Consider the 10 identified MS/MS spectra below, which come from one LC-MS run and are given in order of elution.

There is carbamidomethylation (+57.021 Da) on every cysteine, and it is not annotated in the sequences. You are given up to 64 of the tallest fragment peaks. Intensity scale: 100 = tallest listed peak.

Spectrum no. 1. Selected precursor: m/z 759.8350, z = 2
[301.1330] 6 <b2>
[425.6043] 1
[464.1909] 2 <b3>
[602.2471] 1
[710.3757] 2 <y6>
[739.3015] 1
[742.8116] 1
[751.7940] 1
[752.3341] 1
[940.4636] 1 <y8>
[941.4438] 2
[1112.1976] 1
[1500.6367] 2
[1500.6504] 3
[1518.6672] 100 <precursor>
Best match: HYYDTENANVHR, 90%
Formula: C65H91N21O22
Cleavages seen: 4 of 11
Precursor neutral mass: 1517.655 Da
Order taken from the database: H1-Y2, T5-E6, N7-R12

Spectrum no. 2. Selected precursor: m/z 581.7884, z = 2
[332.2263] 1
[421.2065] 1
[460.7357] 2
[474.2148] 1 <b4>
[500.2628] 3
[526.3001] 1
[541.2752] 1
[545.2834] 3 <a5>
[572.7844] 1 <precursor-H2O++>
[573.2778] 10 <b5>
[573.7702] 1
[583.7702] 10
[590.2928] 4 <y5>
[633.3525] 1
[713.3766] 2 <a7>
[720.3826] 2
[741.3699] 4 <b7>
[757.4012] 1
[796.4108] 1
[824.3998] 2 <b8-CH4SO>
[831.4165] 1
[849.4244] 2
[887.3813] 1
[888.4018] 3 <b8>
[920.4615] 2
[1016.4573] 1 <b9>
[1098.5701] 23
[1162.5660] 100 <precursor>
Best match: RGEMVPAM[Oxidation]QK, 90%
Formula: C47H83N15O15S2
Cleavages seen: 5 of 9
Precursor neutral mass: 1161.562 Da
Order taken from the database: R1-M4, P6-A7

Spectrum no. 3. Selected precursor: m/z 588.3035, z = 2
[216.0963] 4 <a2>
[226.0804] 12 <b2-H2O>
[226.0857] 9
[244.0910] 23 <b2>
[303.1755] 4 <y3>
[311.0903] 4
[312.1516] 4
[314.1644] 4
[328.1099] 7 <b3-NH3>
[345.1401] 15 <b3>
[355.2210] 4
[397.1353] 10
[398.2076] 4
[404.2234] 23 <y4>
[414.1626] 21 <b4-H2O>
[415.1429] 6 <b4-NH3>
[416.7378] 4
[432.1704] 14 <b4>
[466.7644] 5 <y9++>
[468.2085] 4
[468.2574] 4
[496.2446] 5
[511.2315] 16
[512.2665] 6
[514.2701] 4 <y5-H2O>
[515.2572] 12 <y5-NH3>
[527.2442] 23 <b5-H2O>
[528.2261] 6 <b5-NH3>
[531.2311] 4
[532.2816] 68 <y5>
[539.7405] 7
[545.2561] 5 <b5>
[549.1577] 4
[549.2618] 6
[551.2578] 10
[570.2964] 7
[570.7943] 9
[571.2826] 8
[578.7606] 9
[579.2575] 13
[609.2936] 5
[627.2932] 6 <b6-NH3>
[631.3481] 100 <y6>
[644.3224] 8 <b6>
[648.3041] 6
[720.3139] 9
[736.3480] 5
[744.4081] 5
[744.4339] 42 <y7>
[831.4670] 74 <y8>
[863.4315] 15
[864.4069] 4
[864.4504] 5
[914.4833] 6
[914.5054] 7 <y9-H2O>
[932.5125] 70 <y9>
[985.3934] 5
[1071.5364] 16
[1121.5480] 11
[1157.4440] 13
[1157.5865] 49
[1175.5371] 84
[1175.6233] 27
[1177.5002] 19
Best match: NETSLVQTAGR, 99%
Formula: C47H82N16O19
Cleavages seen: 7 of 10
Precursor neutral mass: 1174.592 Da
Order taken from the database: N1-E2, A9-R11

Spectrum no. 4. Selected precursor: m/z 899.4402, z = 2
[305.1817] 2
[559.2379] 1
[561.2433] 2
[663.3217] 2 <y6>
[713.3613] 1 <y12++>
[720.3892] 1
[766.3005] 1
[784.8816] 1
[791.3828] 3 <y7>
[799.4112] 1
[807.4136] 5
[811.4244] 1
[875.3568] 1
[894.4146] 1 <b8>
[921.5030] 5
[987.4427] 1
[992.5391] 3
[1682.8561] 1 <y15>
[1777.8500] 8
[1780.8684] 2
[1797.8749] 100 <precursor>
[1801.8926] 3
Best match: DSIGKYETIQMANTAR, 90%
Formula: C75H124N22O27S
Cleavages seen: 5 of 15
Precursor neutral mass: 1796.866 Da
Order taken from the database: S2-G4, K5-T8, M11-R16

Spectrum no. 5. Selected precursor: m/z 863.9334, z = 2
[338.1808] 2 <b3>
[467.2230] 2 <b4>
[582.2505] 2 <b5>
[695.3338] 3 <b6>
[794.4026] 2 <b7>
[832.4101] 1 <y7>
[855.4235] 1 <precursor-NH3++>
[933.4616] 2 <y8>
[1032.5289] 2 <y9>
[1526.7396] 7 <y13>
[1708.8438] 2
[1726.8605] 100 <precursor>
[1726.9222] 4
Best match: SLHEDIVTQDDVSIR, 99%
Formula: C72H119N21O28
Cleavages seen: 7 of 14
Precursor neutral mass: 1725.852 Da
Order taken from the database: S1-L2, Q9-R15

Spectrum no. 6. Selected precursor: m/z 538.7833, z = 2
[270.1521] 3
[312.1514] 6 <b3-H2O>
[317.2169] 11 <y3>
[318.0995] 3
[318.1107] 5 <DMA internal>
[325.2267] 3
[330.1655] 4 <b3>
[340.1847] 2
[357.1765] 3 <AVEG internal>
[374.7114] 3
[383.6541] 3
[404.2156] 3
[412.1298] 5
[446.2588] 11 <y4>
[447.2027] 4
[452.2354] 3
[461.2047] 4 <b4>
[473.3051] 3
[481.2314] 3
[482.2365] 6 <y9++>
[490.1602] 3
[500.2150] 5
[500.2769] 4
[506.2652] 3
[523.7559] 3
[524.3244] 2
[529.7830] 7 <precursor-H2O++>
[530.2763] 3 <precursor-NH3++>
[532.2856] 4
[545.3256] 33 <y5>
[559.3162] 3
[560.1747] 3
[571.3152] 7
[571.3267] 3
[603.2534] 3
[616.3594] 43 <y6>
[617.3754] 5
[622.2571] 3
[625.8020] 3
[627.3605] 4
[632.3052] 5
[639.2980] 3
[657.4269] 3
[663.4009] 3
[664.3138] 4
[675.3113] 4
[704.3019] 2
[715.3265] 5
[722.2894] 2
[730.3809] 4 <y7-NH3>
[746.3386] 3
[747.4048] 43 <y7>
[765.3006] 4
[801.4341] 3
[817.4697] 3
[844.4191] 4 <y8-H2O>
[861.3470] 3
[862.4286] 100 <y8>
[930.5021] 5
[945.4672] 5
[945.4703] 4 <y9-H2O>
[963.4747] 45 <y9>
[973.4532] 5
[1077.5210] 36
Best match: LTDMAVEGLK, 99%
Formula: C46H81N11O16S
Cleavages seen: 7 of 9
Precursor neutral mass: 1075.552 Da
Order taken from the database: G8-K10

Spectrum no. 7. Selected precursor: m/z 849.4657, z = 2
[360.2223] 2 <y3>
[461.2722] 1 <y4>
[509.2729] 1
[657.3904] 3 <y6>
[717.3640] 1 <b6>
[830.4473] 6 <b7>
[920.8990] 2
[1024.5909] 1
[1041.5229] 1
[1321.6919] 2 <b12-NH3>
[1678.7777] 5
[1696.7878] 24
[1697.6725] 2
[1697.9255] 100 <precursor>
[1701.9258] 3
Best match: RFENAVIPNPVTVNK, 90%
Formula: C76H124N22O22
Cleavages seen: 5 of 14
Precursor neutral mass: 1696.917 Da
Order taken from the database: R1-V6, P8-N9, P10-V11, V13-K15

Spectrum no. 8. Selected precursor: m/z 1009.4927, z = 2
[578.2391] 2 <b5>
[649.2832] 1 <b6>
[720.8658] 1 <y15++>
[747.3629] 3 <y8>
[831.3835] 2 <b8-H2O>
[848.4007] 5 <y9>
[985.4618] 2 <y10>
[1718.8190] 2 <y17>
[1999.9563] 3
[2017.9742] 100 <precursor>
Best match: ALDDYASILAHTPSGSSANK, 90%
Formula: C86H136N24O32
Cleavages seen: 6 of 19
Precursor neutral mass: 2016.971 Da
Order taken from the database: A1-D3, D4-Y5, S7-A10, P13-K20

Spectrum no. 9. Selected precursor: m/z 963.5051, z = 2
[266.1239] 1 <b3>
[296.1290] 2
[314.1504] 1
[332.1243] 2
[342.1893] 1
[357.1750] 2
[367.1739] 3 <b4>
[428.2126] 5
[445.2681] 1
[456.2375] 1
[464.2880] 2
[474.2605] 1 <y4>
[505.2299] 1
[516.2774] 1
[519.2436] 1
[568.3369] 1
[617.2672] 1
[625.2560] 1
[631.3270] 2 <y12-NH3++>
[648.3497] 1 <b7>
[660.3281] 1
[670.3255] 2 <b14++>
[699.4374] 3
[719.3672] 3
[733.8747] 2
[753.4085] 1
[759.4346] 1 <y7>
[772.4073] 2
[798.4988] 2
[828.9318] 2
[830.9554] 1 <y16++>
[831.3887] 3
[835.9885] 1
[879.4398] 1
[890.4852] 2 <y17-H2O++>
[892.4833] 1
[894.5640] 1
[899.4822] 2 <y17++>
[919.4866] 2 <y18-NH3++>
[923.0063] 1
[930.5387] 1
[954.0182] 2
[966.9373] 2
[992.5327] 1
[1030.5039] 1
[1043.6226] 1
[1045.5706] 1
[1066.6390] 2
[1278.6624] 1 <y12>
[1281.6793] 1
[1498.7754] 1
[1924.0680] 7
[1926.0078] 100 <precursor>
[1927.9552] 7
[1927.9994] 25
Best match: AGHTPLAAYDGLTALEVAR, 90%
Formula: C85H136N24O27
Cleavages seen: 7 of 18
Precursor neutral mass: 1924.996 Da
Order taken from the database: A1-G2, P5-A7, A8-L12, T13-A14, E16-R19

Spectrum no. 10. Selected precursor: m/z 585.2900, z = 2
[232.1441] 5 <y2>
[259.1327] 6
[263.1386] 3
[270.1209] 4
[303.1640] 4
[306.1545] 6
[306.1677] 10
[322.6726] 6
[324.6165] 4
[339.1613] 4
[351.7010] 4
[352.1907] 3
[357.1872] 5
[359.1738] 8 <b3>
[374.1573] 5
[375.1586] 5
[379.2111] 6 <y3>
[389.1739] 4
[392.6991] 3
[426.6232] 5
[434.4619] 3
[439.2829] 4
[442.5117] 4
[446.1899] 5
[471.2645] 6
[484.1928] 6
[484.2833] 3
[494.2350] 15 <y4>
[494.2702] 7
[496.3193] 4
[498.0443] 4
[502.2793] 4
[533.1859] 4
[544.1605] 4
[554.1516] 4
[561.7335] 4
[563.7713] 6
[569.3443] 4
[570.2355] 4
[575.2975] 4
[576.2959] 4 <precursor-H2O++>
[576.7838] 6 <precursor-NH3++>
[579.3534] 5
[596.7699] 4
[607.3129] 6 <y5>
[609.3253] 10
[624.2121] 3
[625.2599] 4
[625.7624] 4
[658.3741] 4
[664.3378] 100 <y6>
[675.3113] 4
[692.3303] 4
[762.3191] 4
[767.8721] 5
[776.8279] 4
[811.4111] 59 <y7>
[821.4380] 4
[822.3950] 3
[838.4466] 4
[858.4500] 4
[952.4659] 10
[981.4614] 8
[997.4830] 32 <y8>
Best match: TAWFGIDFGR, 99%
Formula: C56H76N14O14
Cleavages seen: 7 of 9
Precursor neutral mass: 1168.565 Da
Order taken from the database: T1-A2, G9-R10

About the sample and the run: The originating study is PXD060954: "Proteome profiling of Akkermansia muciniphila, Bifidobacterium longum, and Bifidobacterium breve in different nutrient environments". The sample was taken from Akkermansia muciniphila ATCC BAA-835. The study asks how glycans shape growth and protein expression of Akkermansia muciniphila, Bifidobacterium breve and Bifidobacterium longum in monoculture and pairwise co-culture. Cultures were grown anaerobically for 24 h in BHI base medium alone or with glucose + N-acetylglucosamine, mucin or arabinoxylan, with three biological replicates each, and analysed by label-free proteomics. Sample conditions: strain: ATCC BAA-835; treatment: monoculture; medium: BHI base medium; material: cell pellet; time: 24 h. Enzyme used for proteolysis: trypsin. Spectra from timsTOF Pro.